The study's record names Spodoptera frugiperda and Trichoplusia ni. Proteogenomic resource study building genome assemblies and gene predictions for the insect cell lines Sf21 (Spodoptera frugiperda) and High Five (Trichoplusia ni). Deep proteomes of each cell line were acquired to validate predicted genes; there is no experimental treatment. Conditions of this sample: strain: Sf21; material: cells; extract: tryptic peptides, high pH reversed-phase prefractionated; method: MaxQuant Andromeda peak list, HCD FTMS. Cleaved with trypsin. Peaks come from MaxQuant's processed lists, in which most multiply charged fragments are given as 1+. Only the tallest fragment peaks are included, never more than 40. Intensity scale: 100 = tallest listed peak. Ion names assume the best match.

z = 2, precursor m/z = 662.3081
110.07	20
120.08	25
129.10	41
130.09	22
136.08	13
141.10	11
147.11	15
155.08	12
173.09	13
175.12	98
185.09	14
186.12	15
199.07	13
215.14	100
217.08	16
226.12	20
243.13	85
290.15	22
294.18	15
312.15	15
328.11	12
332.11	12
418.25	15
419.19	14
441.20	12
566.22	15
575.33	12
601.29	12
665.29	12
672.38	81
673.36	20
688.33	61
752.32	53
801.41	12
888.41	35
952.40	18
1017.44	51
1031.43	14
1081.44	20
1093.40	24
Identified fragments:
- y1 +R, 175.12
- y2 +D, 290.15
- y3 +E, 419.19
- y4 +M[+15.9949], 566.22
- y5 +V, 665.29
- y6 +S, 752.32
- b2 +LE, 243.13
- y5-CH4SO, 601.29
- y6-CH4SO, 688.33
- y7-CH4SO, 801.41
- b4-H2O, 441.20
- a2, 215.14
Best candidate: LEESISVM[+15.9949]EDR
Match confidence: confident
Next best: none found
Modified residues: oxidation on M8; Chemical formula: C53H90N14O23S; Theoretical neutral mass: 1322.6024 Da; Intensity explained: 46%; Bonds covered: 7 of 10; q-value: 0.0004; Residues whose order the peaks leave open: L1-E2, E3-I5